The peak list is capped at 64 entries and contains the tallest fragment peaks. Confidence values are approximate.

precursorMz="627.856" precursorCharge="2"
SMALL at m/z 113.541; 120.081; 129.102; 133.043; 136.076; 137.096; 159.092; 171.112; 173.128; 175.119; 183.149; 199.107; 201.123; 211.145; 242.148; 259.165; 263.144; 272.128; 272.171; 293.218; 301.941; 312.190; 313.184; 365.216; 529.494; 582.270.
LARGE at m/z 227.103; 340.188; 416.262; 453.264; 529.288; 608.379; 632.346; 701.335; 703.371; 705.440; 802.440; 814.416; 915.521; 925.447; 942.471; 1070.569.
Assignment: [+27.9949]-TPILVATDVAAR [0.85]
Modifications: formylation on the N-terminus; Elemental formula: C55H95N15O18; Calculated monoisotopic mass: 1253.6980 Da; Backbone bonds with an ion: 7 of 11; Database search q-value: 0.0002; From protein: RNA helicase (CHLRE_01g021600v5, A0A2K3E652); Protein's organism: Chlamydomonas reinhardtii; Precursor neutral mass: 1253.697 Da; Residues the ladder does not order: T1-P2, T7-D8, V9-A11
Fragment assignments:
y1 +R 175.119
y4 +VAA 416.262
y6 +TD 632.346
y7 +A 703.371
y8 +V 802.440
y9 +L 915.521
b2 +[+27.9949]-TP 227.103
b3 +I 340.188
b4 +L 453.264
a2 199.107
a3 312.190
internal VA 171.112
internal PI-CO 183.149
internal PI 211.145
internal VAA 242.148

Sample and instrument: The sample analysed here came from Chlamydomonas reinhardtii. Conditions of this sample: material: cells, membrane-enriched pellet; treatment: UV-B; time: 16 h; medium: High Salt Medium. Peptides were produced with trypsin as the protease. Instrument used: Q Exactive HF.